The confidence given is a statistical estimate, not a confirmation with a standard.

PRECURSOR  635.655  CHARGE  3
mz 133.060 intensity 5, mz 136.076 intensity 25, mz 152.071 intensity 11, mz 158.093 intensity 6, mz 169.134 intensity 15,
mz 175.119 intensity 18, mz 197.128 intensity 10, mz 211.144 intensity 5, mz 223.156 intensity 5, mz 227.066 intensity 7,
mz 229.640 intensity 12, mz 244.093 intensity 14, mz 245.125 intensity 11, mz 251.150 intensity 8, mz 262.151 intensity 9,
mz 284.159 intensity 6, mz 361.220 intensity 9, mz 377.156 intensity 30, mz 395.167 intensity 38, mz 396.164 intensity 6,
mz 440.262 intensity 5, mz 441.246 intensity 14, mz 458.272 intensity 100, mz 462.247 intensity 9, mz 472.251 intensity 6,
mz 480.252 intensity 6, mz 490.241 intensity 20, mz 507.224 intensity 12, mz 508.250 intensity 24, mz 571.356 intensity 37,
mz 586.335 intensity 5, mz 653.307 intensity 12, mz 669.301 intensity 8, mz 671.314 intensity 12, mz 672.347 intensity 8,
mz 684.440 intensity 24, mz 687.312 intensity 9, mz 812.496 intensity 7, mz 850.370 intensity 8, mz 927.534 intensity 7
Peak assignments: no assignments
Assignment: no reliable match
Neutral mass: 1903.943 Da

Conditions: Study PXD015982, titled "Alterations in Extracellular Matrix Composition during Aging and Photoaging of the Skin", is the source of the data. Derived from Homo sapiens. Experimental condition: material: skin, forearm (sun-exposed); extract: cellular fraction (NaCl/CHAPS). The proteins had been digested by trypsin. Recorded on LTQ Orbitrap Velos.